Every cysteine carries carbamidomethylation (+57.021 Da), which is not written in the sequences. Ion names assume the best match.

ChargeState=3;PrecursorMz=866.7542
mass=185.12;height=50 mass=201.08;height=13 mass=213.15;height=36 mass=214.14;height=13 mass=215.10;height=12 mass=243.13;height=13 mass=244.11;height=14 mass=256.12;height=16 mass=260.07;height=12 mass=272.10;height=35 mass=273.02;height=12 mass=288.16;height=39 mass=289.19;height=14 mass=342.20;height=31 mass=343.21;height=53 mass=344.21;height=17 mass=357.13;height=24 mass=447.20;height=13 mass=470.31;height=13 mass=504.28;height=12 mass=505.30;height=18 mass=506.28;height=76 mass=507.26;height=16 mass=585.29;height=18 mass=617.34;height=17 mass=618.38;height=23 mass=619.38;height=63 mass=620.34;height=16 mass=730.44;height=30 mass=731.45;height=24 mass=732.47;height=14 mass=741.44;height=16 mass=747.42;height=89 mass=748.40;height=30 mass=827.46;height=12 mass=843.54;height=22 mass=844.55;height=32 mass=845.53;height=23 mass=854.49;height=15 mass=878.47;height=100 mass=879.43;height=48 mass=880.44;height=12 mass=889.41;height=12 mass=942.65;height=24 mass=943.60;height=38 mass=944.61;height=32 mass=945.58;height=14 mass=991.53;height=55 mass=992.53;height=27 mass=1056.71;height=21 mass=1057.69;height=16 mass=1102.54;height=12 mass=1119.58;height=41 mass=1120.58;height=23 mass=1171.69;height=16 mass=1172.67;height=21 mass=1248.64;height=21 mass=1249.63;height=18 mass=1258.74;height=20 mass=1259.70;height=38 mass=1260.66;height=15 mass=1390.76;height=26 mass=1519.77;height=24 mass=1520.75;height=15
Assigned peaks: y7 (878.47) | y6 (747.42) | y4 (506.28) | y5 (619.38) | y8 (991.53) | y3 (343.21) | y1 (185.12) | y7 iso1 (879.43) | y9 (1119.58) | b3 (272.10) | y6-NH3 (730.44) | y6 iso1 (748.40) | y8 iso1 (992.53) | y9 iso1 (1120.58) | y10 (1248.64) | y10 iso1 (1249.63) | b11-H2O 2+ (585.29) | b7 (741.44) | y4 iso1 (507.26) | y2 (256.12) | y5 iso1 (620.34) | b8 (854.49) | a3 (244.11) | y9-NH3 (1102.54)
Ranking:
1) GVDLDQLLDMSYEQLMQLYSAR[+10.0083], probability 99%
Theoretical neutral mass: 2597.2381 Da; Mass error: +1.0 ppm; Share of listed intensity explained: 52%; Bonds covered: 13 of 21; Species: Homo sapiens

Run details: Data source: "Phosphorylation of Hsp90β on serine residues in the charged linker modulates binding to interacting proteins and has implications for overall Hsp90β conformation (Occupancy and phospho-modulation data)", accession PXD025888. The origin of the sample is Homo sapiens. Instrument | Orbitrap Fusion. The fragment scans are low resolution (about ±0.5 m/z).